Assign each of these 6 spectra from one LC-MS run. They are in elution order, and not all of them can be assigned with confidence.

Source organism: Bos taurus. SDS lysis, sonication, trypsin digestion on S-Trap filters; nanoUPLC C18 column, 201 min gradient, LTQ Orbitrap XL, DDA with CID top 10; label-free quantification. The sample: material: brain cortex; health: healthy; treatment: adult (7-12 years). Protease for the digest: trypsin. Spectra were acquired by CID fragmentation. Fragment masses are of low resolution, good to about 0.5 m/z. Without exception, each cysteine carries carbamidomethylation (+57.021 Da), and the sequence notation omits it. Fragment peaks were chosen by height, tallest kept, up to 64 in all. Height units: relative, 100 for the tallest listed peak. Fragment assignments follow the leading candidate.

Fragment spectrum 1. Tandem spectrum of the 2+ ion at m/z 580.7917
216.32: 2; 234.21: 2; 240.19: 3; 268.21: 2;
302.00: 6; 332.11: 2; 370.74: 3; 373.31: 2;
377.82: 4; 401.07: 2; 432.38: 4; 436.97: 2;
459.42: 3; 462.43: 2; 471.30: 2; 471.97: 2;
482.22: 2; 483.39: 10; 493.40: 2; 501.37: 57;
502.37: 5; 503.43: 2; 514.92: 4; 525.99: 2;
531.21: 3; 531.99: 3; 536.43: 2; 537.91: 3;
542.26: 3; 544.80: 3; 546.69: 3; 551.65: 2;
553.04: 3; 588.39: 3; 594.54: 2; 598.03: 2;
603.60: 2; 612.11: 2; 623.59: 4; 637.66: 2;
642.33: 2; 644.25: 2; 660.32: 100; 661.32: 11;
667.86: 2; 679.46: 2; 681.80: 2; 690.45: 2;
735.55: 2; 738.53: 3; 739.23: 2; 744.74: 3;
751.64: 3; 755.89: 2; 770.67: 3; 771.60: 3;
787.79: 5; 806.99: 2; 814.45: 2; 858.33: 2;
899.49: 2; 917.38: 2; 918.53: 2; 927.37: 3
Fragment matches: 234.21 y2; 501.37 y5; 660.32 b5; 814.45 b7; 927.37 b8; 483.39 y5-H2O; 858.33 y8-H2O; 739.23 b6-H2O; 502.37 y5 isotope; 661.32 b5 isotope
Best match: RQEMDPGLSK - 0.65

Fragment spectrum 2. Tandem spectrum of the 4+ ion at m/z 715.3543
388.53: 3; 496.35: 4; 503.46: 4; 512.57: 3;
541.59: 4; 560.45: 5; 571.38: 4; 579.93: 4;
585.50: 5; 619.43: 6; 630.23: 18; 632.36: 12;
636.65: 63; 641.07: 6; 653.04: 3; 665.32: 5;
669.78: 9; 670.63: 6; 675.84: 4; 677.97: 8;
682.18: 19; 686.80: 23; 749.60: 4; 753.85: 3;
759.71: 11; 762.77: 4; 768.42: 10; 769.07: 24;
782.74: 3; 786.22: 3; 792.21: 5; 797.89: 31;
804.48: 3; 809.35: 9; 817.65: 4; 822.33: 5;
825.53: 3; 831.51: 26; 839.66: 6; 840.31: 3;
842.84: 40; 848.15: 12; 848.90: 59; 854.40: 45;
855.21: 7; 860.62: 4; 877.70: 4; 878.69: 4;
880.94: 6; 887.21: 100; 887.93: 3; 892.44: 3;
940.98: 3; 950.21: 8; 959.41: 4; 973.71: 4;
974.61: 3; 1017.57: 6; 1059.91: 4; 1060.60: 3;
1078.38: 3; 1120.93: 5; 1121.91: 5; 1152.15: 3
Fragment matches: no assignments
Best match: not identified

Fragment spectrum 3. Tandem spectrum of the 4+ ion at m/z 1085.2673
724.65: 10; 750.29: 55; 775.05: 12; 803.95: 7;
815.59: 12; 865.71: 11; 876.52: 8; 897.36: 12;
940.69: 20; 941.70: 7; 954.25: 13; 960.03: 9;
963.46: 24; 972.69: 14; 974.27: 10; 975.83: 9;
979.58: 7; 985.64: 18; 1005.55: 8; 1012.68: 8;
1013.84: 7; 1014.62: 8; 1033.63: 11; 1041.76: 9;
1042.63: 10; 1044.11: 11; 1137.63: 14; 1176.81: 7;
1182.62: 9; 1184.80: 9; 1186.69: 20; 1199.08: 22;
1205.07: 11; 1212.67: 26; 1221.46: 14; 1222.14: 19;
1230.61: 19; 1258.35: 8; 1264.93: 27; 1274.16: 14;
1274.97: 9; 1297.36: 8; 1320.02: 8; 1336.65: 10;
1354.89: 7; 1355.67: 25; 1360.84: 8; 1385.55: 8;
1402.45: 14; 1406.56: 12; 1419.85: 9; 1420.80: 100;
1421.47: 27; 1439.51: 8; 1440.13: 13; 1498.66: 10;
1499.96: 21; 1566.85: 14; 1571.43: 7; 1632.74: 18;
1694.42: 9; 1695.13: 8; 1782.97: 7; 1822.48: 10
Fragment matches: 876.52 y8; 1498.66 y14; 750.29 y14 2+; 940.69 y17 2+; 1033.63 y19 2+; 1199.08 y22 2+; 1186.69 b22 2+; 1420.80 b26 2+; 1336.65 b12-H2O; 815.59 b15 2+ or y15 2+
Best match: VYPLSSCCGDKSSSTVTLGCLVSSYMPEPVTVTWNSGALK - 0.90

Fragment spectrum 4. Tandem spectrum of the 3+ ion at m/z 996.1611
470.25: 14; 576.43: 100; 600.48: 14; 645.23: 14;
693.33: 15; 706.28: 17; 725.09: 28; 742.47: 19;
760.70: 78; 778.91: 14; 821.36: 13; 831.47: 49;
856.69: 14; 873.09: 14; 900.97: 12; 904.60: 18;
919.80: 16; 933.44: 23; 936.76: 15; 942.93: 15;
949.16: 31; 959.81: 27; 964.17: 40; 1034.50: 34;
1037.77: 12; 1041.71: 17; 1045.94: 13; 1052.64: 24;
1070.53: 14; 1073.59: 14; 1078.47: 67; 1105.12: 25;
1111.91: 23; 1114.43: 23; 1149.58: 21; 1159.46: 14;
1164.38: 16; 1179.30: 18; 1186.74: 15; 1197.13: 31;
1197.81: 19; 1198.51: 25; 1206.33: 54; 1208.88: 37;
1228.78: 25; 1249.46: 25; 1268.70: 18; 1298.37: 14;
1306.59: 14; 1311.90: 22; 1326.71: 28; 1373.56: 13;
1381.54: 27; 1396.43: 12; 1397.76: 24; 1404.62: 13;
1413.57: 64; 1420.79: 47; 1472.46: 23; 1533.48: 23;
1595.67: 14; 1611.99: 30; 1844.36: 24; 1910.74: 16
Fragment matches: 576.43 y5; 760.70 y7; 831.47 y8; 1373.56 y13; 1413.57 b14; 1078.47 b21 2+; 1149.58 b23 2+; 1206.33 b24 2+; 1306.59 b26 2+; 1420.79 b28 2+; 1041.71 y10-NH3; 1105.12 b22-H2O 2+; 1197.13 b24-H2O 2+; 1114.43 b22 2+ or y21-NH3 2+
Best match: SYSSSSGSLMPSLESLDLSQVAAISNDLK - 0.60

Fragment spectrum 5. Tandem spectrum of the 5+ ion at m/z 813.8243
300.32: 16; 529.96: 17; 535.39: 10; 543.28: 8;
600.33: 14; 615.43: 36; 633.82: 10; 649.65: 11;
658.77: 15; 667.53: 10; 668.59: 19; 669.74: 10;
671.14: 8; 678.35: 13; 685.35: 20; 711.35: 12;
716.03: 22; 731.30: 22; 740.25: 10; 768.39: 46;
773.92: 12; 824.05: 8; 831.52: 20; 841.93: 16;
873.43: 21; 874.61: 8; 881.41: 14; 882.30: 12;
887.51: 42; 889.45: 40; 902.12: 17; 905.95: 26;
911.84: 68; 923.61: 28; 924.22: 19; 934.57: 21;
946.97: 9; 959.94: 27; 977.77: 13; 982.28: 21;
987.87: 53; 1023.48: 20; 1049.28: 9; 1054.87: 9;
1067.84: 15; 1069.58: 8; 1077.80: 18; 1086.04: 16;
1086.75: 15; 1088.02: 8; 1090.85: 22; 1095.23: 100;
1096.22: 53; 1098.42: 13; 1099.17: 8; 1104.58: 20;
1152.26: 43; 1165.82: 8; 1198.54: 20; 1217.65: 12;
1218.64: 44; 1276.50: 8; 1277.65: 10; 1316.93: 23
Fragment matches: no assignments
Best match: not identified

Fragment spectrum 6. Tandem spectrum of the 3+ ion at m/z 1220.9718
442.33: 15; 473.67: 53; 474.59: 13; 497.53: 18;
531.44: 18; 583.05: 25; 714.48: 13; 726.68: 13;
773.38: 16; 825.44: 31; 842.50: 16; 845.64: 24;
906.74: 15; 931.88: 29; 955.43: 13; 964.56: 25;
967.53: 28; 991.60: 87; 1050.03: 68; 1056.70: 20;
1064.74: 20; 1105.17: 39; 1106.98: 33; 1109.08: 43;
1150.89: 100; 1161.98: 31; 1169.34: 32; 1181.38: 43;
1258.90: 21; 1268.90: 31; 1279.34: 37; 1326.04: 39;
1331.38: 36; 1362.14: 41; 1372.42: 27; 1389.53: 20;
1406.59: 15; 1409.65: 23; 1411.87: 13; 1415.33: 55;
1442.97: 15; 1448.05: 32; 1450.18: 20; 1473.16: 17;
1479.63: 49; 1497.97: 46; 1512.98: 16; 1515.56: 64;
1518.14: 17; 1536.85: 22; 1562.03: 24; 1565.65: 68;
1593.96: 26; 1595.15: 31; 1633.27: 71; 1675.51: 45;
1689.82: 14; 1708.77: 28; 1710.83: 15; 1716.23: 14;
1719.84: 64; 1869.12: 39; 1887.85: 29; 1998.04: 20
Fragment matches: 531.44 y5; 773.38 y7; 991.60 y9; 1562.03 y15; 825.44 y24 3+; 1887.85 b18; 1106.98 b21 2+; 1150.89 b22 2+; 1279.34 b25 2+; 1409.65 b27 2+; 1565.65 b30 2+; 1708.77 b33 2+; 842.50 b8-NH3
Best match: [Gln->pyro-Glu]-QAVLYVDSQEAALKESGDVLLSGAEIFAELGEVVK - 0.90